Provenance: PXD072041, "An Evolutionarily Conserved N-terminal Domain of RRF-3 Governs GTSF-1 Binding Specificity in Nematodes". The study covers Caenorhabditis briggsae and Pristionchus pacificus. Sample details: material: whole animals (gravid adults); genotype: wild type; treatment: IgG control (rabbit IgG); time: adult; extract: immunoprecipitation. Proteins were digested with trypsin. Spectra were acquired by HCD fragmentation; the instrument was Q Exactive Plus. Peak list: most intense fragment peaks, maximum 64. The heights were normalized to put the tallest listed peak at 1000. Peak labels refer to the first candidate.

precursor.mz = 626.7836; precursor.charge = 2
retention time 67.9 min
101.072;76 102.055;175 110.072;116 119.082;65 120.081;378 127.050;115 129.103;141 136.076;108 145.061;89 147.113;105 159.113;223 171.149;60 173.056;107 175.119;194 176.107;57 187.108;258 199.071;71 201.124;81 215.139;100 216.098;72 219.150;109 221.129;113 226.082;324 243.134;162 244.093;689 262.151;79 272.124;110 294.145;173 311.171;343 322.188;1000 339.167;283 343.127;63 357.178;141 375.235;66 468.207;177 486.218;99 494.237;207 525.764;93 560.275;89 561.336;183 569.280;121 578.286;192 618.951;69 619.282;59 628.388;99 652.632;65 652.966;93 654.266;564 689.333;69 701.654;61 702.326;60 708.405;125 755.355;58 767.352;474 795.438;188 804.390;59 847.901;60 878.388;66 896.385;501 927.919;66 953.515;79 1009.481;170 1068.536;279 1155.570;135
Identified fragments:
y2 322.188
b2 244.093
y5 654.266
y6 767.352
imm F 120.081
b2-18 226.082
b3-18 339.167
y4 494.237
y1 175.119
b4-18 468.207
a1 102.055
y8 1009.481
internal IE 243.134
b3 357.178
internal GN[+0.9840] 173.056
internal IE-28 215.139
b4 486.218
internal GN[+0.9840]-28 145.061
a2 216.098
y7-18 878.388
Best hit: ENIEIC[+57.0215]GN[+0.9840]FR
ID confidence: 99%
Elemental formula: C52H81N15O19S; Calculated mass: 1251.5554 Da; Mass error: -2.2 ppm; Explained intensity: 51%; Organism: Pristionchus pacificus; Precursor neutral mass: 1251.553 Da